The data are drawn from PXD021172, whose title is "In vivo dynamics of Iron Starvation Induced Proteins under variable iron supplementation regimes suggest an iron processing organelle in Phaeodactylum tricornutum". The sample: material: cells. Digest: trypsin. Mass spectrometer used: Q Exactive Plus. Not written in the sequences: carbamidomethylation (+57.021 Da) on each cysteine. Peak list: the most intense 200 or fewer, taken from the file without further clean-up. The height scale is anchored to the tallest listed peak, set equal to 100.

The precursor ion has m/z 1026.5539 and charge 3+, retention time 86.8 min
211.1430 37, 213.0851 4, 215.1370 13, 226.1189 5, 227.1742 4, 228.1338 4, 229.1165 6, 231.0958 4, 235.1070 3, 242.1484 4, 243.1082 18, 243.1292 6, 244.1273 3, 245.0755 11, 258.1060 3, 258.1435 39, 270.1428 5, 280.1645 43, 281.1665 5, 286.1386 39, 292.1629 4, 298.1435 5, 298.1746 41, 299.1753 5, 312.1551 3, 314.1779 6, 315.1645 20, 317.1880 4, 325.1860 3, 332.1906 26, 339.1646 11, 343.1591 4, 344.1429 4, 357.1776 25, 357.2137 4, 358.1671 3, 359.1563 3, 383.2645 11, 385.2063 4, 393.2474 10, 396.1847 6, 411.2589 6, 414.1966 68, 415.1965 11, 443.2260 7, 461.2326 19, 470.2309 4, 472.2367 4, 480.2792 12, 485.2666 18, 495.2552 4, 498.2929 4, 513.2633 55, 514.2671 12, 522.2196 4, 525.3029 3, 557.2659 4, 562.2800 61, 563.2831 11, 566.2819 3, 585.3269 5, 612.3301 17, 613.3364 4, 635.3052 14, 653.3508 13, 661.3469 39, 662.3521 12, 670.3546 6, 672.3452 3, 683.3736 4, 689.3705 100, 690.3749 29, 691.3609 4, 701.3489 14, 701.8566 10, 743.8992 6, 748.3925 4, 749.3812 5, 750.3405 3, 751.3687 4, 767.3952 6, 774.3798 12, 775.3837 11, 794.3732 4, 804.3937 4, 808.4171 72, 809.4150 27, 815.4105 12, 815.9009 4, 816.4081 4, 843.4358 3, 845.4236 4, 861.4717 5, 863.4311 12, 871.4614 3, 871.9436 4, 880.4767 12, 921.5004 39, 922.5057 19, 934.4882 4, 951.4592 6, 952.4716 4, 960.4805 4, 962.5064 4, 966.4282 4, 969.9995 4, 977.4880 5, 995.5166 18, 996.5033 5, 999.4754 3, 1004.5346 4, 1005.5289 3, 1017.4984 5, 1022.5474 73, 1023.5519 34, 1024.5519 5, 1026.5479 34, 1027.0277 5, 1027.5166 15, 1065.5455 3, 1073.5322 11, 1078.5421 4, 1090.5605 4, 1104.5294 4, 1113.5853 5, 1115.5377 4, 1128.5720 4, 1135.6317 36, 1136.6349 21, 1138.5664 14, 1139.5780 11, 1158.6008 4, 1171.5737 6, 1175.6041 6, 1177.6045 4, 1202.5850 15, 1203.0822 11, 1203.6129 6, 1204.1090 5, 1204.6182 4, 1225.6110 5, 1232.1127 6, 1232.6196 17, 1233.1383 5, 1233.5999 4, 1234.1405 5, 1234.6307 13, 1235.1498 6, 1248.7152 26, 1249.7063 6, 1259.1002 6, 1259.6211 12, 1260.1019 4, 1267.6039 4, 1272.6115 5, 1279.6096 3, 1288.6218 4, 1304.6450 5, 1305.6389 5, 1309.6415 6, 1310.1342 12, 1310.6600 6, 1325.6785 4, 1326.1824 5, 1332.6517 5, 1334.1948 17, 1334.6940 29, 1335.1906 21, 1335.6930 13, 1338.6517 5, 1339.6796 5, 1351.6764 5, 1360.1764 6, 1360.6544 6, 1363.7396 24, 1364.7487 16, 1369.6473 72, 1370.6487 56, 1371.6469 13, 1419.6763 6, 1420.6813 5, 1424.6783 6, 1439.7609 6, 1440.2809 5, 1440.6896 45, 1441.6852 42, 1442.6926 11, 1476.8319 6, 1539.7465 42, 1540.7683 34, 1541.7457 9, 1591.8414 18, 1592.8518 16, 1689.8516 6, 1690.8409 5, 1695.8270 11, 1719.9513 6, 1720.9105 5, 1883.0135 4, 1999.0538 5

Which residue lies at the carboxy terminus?
K, lysine.

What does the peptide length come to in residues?
Residue count: 27.

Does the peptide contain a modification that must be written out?
Modifications to report: none.

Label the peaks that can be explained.
332.1906 is y3, 461.2326 is y4, 562.2800 is y5, 661.3469 is y6, 808.4171 is y7, 921.5004 is y8, 1022.5474 is y9, 1135.6317 is y10, 1248.7152 is y11, 1363.7396 is y12, 1476.8319 is y13, 1591.8414 is y14, 1719.9513 is y15, 1883.0135 is y16, 1234.1405 is y21++, 1334.1948 is y23++, 298.1746 is b3, 411.2589 is b4, 498.2929 is b5, 743.8992 is b13++, 315.1645 is y3-NH3, 443.2260 is y4-H2O, 1004.5346 is y9-H2O, 1225.6110 is y21-NH3++, 1325.6785 is y23-NH3++, 280.1645 is b3-H2O, 393.2474 is b4-H2O, 480.2792 is b5-H2O, 1177.6045 is b11-H2O, 383.2645 is a4, 1026.5479 is precursor+++, 343.1591 is NID internal, 344.1429 is DID internal, 357.2137 is KDI internal, 359.1563 is TEQ internal, 385.2063 is SPIS internal, 470.2309 is LNQN internal, 472.2367 is KDID internal, 522.2196 is DYKD internal, 525.3029 is PISLN internal, 281.1665 is b3-H2O M+1, 299.1753 is b3 M+1, 563.2831 is y5 M+1, 662.3521 is y6 M+1, 809.4150 is y7 M+1, 922.5057 is y8 M+1, 1023.5519 is y9 M+1, 1024.5519 is y9 M+2, 1136.6349 is y10 M+1, 1326.1824 is y23-NH3++ M+1, 1334.6940 is y23++ M+1, 1335.1906 is y23++ M+2, 1335.6930 is y23++ M+3, 1364.7487 is y12 M+1, 1592.8518 is y14 M+1

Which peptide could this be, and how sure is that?
LSPISLNQNIDYKDIDLLTLFVTEQGK, very high

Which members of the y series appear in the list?
y3, y4, y5, y6, y7, y8, y9, y10, y11, y12, y13, y14, y15, y16, y21 and y23.